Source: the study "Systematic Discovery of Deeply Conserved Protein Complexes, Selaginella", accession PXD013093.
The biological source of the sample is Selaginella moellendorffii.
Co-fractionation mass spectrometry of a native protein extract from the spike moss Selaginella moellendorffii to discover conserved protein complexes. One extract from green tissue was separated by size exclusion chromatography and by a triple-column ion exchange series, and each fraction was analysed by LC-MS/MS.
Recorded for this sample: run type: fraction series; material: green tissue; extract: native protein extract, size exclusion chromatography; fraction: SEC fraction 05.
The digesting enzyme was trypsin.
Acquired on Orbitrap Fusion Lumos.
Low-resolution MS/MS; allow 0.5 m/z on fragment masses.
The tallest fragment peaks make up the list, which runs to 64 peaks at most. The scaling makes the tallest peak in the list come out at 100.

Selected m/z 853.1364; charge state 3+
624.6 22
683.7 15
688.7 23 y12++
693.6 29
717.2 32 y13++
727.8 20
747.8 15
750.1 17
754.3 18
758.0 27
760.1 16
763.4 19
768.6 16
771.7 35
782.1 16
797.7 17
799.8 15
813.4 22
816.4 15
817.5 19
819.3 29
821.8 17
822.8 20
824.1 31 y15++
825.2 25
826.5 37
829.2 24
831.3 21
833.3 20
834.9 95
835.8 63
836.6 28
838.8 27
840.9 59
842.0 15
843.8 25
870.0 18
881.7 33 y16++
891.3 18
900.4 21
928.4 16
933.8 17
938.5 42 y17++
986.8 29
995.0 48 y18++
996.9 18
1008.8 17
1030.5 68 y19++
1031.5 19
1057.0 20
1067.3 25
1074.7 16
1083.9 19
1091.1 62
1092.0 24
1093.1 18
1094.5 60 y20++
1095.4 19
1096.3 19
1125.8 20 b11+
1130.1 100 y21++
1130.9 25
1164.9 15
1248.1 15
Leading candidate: DALAQALIDLTGKPTEQVFVNSVK [99%]
Formula: C114H189N29O37
Theoretical neutral mass: 2556.3799 Da
Error: +2.9 ppm
Matched intensity: 26%
Bond coverage: 9 of 23
Observed mass: 2556.387 Da